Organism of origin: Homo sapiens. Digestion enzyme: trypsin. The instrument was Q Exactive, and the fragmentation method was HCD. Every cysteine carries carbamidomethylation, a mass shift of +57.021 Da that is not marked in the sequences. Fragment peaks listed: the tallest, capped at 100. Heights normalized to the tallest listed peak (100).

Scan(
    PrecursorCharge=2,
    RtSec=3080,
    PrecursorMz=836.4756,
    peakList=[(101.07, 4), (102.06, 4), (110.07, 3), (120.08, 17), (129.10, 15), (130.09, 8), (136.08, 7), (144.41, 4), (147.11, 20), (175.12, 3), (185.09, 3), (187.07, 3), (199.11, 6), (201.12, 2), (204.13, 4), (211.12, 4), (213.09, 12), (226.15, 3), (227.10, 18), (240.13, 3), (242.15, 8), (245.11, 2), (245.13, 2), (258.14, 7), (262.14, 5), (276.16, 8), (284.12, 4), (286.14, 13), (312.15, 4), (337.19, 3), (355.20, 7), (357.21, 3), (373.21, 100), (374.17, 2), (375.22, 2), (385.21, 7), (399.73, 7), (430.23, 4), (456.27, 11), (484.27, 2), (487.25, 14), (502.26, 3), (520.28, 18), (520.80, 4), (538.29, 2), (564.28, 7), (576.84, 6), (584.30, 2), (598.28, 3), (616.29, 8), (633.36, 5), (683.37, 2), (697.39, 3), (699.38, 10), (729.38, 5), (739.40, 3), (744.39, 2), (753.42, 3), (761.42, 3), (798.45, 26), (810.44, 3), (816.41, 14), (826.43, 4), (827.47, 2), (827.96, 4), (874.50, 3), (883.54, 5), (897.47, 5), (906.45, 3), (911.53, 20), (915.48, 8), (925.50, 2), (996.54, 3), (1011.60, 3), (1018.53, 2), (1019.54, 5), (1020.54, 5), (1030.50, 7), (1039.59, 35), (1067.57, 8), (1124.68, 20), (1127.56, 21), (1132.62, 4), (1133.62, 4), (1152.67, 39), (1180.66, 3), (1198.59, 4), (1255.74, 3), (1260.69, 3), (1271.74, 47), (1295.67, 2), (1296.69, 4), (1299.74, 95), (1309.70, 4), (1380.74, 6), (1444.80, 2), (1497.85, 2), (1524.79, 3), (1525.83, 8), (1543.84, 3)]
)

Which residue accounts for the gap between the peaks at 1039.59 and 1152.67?
gap=113.08; residue=leucine or isoleucine (L/I); residue mass=113.08

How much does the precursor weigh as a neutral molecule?
The calculation (m/z − 1.00728) × 2 returns 1670.937 Da.

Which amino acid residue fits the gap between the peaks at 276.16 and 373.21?
Measured gap 97.05 versus residue mass 97.05: a match to proline (P).

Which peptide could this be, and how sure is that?
ARALGTEVIQLFPEK - 0.99

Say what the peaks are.
- imm Q, 101.07
- imm E, 102.06
- imm F, 120.08
- y1-H2O+, 129.10
- y1-NH3+, 130.09
- y1+, 147.11
- internal PE-CO, 199.11
- b2-NH3+, 211.12
- internal PE, 227.10
- internal IQ, 242.15
- internal FP, 245.13
- y2-H2O+, 258.14
- y2+, 276.16
- y3-H2O+, 355.20
- y3+, 373.21
- internal FPE, 374.17
- b8++, 399.73
- b9++, 456.27
- internal LFPE, 487.25
- y4-H2O+, 502.26
- y4+, 520.28
- b11++, 576.84
- y5+, 633.36
- b7+, 699.38
- y6-NH3+, 744.39
- y6+, 761.42
- b8+, 798.45
- p-H2O++, 827.47
- p-NH3++, 827.96
- y7+, 874.50
- a9+, 883.54
- b9+, 911.53
- a10+, 1011.60
- b10+, 1039.59
- a11+, 1124.68
- b11+, 1152.67
- y11+, 1260.69
- a12+, 1271.74
- b12+, 1299.74
- y13+, 1444.80
- a14+, 1497.85
- b14+, 1525.83

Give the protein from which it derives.
Apoptosis-inducing factor 1, mitochondrial (AIFM1, O95831), residues 323 to 337.